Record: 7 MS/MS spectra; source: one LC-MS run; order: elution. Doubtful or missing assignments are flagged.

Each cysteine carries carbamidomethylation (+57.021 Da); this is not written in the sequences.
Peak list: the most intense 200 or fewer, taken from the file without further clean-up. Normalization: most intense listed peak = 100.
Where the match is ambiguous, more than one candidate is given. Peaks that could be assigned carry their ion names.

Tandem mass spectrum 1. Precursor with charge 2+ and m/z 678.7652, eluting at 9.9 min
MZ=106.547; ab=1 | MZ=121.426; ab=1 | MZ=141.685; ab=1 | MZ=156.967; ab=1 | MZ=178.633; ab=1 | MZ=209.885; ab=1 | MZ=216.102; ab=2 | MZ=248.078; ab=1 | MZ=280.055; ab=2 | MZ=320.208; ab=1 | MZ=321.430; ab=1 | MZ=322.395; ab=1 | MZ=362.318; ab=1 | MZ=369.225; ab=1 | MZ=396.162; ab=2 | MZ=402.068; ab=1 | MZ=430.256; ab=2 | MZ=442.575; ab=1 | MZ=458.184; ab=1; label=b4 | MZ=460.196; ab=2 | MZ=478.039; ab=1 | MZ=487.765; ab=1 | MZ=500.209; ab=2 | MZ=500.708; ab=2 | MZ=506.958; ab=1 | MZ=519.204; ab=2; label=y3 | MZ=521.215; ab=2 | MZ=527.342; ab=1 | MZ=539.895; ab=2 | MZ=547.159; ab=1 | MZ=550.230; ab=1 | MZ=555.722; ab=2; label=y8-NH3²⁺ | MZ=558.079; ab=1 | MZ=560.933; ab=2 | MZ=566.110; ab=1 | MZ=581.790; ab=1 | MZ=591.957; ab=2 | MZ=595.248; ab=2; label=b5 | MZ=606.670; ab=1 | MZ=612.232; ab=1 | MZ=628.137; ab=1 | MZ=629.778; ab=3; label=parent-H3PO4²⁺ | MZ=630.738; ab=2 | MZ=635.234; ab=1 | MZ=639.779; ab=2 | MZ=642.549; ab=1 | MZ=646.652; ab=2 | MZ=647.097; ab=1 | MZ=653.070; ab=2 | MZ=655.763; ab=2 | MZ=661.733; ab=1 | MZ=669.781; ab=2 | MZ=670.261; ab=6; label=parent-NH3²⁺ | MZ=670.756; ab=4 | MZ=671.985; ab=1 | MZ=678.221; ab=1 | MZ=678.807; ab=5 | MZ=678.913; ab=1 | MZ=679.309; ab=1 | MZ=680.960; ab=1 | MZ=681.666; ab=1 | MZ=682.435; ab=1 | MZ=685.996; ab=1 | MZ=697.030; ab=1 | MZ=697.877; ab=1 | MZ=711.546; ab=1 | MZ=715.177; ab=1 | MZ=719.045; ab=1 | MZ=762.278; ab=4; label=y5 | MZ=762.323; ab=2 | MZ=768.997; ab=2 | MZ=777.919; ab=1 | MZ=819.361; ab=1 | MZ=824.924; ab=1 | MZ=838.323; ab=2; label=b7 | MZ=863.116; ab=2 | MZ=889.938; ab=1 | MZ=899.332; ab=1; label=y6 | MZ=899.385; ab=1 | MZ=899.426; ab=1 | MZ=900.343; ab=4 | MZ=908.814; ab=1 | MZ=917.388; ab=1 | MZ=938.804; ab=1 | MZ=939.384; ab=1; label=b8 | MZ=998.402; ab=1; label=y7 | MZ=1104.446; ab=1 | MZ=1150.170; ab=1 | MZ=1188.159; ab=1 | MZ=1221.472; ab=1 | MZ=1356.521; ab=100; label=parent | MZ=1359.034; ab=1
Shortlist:
1. NDEVHQDTY[Phospho]R | moderate, 70%
2. NDEVHQDT[Phospho]YR | very weak, 20%
Precursor neutral mass: 1355.516 Da

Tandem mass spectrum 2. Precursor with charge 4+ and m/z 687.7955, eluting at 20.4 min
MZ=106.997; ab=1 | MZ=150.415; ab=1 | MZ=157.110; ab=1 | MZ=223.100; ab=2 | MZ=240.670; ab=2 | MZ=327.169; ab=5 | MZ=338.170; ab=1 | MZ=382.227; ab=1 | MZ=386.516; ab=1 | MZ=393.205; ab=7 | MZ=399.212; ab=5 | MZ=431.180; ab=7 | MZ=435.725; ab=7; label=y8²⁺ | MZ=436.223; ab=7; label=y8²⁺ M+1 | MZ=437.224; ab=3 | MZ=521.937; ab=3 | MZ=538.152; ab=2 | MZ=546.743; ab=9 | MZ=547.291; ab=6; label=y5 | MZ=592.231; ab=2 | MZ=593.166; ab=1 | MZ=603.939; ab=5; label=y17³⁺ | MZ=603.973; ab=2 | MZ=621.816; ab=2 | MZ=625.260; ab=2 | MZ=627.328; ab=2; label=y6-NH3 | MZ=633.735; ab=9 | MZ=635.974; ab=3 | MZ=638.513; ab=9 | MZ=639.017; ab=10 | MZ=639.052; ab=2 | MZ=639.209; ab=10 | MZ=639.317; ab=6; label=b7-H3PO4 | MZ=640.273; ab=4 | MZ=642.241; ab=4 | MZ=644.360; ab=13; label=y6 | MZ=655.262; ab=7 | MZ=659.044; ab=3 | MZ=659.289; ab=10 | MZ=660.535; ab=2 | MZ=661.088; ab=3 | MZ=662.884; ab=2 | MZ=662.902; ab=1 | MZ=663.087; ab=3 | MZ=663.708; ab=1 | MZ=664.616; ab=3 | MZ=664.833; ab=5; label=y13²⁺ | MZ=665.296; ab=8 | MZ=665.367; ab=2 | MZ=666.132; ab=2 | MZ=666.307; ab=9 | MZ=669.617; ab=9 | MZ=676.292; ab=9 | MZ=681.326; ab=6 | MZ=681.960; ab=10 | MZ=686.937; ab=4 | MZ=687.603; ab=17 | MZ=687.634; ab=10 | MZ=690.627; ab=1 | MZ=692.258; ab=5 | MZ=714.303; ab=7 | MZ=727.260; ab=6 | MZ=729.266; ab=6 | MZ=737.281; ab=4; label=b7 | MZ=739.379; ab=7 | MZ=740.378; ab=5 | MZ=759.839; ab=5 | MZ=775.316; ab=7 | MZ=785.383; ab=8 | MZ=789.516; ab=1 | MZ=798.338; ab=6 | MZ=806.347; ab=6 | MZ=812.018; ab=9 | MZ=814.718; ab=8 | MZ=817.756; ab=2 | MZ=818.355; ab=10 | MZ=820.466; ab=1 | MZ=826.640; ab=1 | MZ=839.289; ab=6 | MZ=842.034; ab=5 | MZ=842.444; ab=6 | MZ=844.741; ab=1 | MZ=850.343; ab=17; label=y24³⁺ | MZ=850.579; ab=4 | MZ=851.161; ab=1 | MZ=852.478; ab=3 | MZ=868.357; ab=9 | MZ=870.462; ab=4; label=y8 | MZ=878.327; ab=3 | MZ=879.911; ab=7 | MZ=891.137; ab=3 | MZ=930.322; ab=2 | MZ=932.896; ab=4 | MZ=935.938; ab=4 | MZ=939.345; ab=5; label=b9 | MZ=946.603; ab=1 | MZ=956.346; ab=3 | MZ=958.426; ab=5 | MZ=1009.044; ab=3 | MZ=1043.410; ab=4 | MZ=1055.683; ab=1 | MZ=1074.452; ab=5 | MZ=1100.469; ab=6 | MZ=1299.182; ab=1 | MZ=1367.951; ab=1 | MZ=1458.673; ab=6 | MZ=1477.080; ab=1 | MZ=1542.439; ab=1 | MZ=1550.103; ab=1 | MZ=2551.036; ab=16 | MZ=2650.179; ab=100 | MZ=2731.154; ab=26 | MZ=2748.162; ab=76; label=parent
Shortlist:
1. KAPS[Phospho]ASDSDS[Phospho]KADSDGAKPEPVAMAR | very weak, 30%
2. KAPSAS[Phospho]DSDS[Phospho]KADSDGAKPEPVAMAR | very weak, 20%
Precursor neutral mass: 2747.153 Da

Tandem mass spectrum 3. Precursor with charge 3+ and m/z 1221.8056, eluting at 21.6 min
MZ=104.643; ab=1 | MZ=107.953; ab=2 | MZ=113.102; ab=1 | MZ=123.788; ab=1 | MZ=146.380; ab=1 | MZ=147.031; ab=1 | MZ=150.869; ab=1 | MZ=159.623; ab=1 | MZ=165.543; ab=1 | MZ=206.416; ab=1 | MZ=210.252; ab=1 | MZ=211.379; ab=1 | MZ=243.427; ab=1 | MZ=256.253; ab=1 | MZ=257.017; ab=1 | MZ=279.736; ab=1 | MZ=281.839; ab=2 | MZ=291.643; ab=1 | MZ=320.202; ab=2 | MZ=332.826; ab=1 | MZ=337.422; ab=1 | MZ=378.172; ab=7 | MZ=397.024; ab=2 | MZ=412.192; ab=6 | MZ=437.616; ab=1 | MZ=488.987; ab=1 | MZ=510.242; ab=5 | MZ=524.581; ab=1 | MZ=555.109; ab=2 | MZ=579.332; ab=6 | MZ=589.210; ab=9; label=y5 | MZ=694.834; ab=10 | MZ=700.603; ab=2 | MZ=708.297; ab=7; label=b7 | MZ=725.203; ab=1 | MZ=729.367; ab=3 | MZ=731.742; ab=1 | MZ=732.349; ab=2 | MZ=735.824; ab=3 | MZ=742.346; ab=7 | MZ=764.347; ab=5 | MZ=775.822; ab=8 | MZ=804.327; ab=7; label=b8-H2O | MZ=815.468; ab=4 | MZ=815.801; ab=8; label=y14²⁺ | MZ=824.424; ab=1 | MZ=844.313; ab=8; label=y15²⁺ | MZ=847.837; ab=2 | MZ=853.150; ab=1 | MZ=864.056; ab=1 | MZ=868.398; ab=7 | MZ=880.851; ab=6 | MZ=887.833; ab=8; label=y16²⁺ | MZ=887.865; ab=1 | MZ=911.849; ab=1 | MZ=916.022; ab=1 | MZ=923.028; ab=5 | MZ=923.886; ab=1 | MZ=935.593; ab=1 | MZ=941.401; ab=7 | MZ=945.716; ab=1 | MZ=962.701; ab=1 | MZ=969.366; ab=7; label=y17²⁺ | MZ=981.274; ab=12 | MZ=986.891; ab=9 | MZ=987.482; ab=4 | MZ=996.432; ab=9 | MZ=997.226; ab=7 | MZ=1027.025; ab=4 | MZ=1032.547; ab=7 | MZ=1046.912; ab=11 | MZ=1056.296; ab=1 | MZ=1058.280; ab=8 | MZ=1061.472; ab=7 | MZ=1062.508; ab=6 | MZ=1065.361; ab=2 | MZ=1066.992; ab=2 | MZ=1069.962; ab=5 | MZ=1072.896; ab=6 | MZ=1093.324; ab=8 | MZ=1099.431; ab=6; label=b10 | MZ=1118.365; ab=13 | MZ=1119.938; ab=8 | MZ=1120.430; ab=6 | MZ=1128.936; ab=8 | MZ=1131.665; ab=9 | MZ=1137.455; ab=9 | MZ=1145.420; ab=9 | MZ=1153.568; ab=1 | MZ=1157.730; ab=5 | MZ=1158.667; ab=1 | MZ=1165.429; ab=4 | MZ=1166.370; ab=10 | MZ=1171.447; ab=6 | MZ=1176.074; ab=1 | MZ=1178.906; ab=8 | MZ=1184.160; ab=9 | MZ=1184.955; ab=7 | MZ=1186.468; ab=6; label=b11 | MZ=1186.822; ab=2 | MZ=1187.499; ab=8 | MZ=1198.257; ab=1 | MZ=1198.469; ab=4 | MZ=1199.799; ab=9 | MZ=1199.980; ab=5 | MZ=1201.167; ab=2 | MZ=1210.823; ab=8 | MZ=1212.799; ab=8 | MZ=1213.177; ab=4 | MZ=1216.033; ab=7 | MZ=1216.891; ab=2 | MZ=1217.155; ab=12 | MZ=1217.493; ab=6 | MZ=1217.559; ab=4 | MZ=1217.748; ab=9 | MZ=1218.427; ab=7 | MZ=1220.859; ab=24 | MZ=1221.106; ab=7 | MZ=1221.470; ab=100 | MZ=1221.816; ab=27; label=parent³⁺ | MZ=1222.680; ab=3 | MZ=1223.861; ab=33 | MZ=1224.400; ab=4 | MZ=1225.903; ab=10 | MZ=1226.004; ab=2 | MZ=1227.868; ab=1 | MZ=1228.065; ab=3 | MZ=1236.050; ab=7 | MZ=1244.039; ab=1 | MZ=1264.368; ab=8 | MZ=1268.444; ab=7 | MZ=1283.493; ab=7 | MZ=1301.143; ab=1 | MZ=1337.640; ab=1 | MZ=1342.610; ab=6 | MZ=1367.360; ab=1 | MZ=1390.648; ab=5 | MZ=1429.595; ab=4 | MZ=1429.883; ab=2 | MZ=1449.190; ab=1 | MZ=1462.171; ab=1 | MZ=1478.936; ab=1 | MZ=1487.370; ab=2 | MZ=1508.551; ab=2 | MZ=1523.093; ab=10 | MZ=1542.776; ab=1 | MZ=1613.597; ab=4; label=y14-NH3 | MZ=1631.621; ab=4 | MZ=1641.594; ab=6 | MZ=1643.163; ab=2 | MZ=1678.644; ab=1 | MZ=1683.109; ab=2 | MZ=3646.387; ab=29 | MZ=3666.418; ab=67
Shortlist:
1. QGGYSQSNYNSPGSGQNYSGPPSSY[Phospho]QSSQGGY[Phospho]GR | weak, 50%
Precursor neutral mass: 3662.395 Da

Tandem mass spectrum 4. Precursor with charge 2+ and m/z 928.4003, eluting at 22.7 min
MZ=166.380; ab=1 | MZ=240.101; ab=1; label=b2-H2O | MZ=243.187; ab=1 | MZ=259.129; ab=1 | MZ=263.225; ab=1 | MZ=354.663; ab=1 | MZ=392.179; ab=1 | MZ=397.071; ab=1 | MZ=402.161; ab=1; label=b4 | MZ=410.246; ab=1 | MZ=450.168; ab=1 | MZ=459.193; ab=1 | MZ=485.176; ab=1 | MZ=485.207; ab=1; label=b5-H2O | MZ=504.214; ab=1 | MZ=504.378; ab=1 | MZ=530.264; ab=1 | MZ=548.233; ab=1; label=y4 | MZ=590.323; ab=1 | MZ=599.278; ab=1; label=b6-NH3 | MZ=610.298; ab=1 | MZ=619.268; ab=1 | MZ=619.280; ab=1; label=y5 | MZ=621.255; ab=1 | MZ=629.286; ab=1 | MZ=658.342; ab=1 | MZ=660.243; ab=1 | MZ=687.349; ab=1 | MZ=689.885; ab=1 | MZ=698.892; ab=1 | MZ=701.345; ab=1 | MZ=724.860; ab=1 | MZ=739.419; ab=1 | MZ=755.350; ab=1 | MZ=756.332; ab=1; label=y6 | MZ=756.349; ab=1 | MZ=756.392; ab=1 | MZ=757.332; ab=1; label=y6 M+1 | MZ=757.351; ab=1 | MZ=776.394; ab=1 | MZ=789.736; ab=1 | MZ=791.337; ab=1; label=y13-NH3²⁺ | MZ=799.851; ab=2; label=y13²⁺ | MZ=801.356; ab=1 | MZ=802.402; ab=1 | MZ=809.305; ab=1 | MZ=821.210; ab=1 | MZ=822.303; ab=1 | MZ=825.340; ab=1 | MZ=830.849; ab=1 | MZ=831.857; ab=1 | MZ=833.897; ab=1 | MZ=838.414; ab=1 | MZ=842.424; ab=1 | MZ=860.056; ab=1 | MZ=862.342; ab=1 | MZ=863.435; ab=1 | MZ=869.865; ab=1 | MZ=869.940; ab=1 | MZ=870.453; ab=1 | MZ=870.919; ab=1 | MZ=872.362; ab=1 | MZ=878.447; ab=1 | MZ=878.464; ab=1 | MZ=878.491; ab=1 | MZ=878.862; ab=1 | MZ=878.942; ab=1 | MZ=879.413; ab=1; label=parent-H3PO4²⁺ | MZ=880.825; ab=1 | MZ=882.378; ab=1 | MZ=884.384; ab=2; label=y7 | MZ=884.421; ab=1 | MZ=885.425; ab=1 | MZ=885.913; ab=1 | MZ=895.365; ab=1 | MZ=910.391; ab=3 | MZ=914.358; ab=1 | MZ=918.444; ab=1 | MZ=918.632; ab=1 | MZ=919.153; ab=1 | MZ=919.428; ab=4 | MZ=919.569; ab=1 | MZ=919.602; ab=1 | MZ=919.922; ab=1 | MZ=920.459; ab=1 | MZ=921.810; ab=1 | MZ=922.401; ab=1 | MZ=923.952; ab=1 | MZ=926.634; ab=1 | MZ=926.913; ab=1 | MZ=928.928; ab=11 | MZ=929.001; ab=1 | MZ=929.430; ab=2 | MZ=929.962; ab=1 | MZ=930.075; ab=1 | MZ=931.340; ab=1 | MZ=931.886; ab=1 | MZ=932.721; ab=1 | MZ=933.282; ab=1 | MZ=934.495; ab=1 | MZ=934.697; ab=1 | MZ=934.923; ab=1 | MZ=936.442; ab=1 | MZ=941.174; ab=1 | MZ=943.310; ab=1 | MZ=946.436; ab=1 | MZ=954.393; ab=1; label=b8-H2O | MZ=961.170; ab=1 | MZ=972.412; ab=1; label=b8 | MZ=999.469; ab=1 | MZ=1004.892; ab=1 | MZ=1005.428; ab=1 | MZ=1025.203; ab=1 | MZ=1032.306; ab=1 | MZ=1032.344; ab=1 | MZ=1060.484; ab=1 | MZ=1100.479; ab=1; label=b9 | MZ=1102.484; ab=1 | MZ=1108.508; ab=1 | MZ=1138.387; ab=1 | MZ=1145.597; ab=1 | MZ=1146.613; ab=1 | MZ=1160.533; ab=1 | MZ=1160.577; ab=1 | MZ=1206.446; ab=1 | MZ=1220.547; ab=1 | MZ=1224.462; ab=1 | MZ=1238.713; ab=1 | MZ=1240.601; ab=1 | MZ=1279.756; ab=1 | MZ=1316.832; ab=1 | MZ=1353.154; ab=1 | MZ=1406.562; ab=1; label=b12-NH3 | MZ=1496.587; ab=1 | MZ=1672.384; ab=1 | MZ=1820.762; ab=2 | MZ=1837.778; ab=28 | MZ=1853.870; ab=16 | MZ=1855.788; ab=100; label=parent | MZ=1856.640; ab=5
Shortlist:
1. EQSGTIY[Phospho]LQHADEER | weak, 45%
2. EQS[Phospho]GTIYLQHADEER | very weak, 5%
3. EQSGT[Phospho]IYLQHADEER | very weak, 5%
Precursor neutral mass: 1854.786 Da

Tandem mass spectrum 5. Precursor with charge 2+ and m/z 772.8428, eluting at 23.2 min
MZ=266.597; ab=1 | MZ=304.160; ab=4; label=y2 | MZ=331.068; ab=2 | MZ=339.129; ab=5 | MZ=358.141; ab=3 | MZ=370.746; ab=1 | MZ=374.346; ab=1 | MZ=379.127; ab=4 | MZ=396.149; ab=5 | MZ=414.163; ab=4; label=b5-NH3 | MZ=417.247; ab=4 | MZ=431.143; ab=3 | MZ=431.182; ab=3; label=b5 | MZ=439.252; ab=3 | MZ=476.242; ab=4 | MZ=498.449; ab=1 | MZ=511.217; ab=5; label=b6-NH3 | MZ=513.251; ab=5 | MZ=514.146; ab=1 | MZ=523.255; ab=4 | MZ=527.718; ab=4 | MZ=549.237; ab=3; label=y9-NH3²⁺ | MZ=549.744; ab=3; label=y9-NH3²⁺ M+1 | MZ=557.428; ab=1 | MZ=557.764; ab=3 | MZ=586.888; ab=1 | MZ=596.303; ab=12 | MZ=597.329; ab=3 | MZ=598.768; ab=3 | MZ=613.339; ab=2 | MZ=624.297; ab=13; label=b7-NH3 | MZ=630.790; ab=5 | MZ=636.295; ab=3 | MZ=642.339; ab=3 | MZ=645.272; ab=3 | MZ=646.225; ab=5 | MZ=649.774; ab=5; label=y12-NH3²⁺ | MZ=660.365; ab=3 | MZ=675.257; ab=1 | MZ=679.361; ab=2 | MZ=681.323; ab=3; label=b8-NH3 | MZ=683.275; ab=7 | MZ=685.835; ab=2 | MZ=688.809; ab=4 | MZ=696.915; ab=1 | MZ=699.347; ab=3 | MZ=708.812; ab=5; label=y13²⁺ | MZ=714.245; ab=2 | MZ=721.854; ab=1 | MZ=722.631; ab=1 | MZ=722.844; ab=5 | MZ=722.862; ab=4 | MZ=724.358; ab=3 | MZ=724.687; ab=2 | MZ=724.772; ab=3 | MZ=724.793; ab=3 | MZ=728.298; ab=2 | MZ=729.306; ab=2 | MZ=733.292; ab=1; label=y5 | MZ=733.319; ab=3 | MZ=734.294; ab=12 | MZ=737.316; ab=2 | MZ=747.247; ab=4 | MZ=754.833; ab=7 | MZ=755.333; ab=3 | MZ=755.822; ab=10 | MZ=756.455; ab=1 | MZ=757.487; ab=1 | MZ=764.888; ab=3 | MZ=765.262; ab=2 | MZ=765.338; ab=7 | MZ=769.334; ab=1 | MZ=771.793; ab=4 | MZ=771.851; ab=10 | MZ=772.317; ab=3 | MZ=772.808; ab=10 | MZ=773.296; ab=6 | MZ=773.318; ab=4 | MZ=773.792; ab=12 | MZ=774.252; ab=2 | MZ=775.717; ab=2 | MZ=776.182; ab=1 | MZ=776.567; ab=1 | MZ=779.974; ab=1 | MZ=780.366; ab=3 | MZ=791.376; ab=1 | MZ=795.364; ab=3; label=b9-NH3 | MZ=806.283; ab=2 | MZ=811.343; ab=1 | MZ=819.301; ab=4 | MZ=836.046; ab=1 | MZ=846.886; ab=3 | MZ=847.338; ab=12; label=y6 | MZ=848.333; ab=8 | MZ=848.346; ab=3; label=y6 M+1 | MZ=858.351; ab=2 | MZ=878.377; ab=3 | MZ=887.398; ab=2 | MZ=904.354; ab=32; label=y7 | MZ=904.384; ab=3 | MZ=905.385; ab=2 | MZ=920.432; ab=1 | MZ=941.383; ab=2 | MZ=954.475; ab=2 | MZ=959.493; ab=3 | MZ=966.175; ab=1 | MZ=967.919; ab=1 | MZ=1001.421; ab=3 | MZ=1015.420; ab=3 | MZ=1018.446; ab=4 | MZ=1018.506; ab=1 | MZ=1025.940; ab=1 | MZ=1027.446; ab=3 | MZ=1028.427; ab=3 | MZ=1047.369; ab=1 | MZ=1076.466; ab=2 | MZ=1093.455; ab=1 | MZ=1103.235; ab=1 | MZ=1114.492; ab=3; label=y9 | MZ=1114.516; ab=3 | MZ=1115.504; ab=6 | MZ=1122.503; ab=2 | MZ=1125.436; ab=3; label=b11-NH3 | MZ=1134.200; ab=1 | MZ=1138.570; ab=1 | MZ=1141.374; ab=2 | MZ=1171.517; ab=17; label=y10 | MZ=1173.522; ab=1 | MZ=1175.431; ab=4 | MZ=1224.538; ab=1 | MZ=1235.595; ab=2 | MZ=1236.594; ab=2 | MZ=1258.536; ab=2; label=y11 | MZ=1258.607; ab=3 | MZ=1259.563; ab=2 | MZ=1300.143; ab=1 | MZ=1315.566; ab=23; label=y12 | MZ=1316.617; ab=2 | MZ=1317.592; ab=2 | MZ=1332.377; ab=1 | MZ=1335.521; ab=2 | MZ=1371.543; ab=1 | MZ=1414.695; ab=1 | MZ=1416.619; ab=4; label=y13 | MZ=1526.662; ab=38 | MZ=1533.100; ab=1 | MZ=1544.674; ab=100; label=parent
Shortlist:
1. QTGSGPLGNSY[Phospho]VER | very strong, 99%
Chemical formula: C61H98N19O26P | Error: +2.7 ppm | Matched intensity: 39% | Precursor neutral mass: 1543.671 Da

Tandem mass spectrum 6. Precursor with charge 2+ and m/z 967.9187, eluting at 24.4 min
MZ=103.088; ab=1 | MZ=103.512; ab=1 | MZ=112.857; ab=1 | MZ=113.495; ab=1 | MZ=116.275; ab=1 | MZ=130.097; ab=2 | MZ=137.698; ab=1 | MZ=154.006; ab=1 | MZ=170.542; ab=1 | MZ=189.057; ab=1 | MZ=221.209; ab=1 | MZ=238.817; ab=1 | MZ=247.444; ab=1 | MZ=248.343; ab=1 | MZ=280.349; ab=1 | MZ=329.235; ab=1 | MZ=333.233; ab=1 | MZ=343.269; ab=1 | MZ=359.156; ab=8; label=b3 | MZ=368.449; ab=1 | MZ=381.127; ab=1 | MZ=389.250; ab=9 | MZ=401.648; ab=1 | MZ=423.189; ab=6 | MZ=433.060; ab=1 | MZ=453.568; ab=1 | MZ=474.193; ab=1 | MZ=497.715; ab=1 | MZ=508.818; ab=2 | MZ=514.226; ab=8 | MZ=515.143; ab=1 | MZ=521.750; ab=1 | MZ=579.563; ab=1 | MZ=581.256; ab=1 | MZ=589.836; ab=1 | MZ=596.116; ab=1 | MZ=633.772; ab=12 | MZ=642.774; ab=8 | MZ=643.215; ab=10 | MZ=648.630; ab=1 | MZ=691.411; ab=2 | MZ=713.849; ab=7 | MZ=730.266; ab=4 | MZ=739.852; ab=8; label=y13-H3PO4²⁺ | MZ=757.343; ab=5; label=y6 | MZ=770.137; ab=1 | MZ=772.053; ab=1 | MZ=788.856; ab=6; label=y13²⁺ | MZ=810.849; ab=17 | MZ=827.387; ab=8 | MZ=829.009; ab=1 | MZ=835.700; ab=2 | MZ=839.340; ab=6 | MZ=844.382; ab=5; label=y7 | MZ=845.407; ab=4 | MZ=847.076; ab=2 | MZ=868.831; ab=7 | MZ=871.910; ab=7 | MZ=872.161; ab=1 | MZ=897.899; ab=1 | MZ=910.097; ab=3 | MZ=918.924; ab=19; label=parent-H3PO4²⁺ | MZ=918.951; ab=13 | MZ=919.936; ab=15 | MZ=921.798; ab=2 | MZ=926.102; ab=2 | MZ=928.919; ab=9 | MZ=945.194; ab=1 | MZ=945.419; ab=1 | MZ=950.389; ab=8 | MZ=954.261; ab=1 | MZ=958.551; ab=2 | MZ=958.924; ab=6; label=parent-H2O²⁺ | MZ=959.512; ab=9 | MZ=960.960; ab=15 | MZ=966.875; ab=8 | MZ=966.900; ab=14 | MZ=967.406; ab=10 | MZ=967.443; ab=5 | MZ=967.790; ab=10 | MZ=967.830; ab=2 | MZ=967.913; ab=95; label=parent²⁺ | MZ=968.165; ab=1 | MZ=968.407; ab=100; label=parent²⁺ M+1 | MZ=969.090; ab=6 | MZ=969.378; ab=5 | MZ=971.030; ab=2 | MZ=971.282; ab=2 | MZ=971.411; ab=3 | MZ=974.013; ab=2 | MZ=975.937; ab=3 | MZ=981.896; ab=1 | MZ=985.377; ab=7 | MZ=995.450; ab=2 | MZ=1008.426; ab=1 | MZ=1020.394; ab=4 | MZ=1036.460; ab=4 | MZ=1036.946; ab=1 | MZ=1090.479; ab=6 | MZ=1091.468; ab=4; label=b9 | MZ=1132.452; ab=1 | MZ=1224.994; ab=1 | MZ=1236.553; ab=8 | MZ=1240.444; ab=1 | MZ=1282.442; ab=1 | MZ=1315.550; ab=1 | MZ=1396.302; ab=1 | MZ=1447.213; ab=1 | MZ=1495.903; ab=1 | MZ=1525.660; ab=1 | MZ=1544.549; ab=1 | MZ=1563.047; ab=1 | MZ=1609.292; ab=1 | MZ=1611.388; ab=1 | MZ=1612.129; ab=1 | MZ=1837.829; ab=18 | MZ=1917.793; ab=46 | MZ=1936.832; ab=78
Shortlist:
1. TEQPDEEYVSSKLS[Phospho]DK | weak, 40%
2. TEQPDEEYVSS[Phospho]KLSDK | very weak, 15%
Precursor neutral mass: 1933.823 Da

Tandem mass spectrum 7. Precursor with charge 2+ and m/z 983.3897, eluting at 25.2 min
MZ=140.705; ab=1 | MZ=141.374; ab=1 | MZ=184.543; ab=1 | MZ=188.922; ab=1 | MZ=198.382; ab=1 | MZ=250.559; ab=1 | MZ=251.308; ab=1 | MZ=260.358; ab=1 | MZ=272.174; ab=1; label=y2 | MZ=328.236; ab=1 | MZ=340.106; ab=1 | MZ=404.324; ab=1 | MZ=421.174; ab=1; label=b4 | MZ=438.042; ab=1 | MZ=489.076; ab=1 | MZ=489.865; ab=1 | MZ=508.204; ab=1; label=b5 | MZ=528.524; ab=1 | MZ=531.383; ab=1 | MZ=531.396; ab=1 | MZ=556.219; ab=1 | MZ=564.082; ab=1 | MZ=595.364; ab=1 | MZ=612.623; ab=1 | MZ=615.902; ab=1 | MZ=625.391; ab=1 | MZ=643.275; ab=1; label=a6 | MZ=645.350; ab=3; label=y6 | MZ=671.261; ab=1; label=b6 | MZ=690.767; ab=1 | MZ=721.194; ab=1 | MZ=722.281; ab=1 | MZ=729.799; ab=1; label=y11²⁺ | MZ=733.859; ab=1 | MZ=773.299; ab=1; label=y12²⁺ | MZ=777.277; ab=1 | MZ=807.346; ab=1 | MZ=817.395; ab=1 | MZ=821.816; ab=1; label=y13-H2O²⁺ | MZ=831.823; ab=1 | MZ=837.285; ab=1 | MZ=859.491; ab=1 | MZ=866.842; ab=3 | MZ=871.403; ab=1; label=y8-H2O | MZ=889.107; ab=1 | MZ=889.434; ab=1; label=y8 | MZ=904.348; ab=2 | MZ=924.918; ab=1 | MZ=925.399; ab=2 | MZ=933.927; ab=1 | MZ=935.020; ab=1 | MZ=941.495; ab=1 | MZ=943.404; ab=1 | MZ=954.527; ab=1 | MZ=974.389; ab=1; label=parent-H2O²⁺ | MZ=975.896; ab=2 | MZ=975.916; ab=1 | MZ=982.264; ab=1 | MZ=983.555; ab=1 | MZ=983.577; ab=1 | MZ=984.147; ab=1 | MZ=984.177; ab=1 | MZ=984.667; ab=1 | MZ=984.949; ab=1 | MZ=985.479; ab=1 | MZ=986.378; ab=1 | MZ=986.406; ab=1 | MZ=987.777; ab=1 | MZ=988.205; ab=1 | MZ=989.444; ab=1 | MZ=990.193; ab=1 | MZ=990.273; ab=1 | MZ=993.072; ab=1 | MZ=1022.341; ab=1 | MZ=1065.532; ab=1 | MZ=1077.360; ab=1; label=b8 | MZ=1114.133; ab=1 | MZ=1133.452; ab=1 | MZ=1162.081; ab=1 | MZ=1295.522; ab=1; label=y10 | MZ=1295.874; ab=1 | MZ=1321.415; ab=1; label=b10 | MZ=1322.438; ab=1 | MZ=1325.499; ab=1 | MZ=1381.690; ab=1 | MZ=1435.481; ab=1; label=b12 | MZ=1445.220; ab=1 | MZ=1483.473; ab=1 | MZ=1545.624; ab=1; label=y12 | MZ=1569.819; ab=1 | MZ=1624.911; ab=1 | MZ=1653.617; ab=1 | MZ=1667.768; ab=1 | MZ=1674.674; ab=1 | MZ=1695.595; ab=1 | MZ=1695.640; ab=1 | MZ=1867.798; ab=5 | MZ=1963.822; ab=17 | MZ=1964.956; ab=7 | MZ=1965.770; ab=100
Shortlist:
1. AYADSYY[Phospho]YEDGGMKPR | very weak, 35%
2. AYADSYYY[Phospho]EDGGMKPR | very weak, 30%
3. AYADSY[Phospho]YYEDGGMKPR | very weak, 20%
Precursor neutral mass: 1964.765 Da

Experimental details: Biological source: Homo sapiens. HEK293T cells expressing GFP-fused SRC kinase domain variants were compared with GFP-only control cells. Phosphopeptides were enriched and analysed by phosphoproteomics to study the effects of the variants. Sample conditions: strain: HEK293T; material: cell lysate; extract: TiO2 phosphopeptide enrichment. Protein cleavage by trypsin.